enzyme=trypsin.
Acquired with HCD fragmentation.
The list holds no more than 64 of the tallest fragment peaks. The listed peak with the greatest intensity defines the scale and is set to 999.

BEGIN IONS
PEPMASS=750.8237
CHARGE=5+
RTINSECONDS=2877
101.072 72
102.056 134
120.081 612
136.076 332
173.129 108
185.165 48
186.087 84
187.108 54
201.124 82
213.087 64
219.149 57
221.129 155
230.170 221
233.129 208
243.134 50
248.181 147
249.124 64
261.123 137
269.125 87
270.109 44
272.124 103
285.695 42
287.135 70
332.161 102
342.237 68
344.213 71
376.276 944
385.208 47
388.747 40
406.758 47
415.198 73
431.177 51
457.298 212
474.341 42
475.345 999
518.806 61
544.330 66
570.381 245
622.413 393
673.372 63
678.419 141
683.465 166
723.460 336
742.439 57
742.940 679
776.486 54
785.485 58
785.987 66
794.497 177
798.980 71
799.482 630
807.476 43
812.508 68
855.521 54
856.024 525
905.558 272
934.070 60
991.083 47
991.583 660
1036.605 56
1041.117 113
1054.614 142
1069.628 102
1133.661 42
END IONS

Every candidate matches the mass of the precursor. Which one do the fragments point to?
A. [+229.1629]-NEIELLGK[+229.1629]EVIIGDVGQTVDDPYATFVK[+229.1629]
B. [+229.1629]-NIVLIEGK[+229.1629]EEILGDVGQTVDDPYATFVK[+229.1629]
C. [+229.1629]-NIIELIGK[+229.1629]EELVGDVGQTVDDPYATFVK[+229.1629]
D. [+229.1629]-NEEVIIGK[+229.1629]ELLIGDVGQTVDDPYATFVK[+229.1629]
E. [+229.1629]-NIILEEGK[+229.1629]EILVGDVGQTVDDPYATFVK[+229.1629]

E; [+229.1629]-NIILEEGK[+229.1629]EILVGDVGQTVDDPYATFVK[+229.1629].

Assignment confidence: confident
Assignments:
* 101.072 = imm Q
* 102.056 = imm E
* 120.081 = imm F
* 136.076 = imm Y
* 173.129 = int. TV-CO
* 186.087 = int. GQ
* 201.124 = int. TV
* 213.087 = int. DP
* 221.129 = int. TF-CO
* 230.170 = whole tag
* 233.129 = int. PY-CO
* 243.134 = int. LE
* 249.124 = int. TF
* 261.123 = int. PY
* 269.125 = int. GQT-H2O
* 272.124 = int. VGD
* 287.135 = int. GQT
* 332.161 = int. PYA
* 344.213 = b1
* 376.276 = y1
* 385.208 = int. LVGD
* 388.747 = y5-H2O^2
* 431.177 = int. TVDD
* 457.298 = b2
* 475.345 = y2
* 518.806 = y7-H2O^2
* 544.330 = int. EGK[+229.1629]
* 570.381 = b3
* 622.413 = y3
* 673.372 = int. EEGK[+229.1629]
* 678.419 = b8^2
* 683.465 = b4
* 723.460 = y4
* 742.940 = b9^2
* 776.486 = y5-H2O
* 794.497 = y5
* 799.482 = b10^2
* 812.508 = b5
* 856.024 = b11^2
* 905.558 = b12^2
* 934.070 = b13^2
* 991.583 = b14^2
* 1036.605 = y7-H2O
* 1041.117 = b15^2
* 1054.614 = y7
* 1069.628 = b16^2
* 1133.661 = b17^2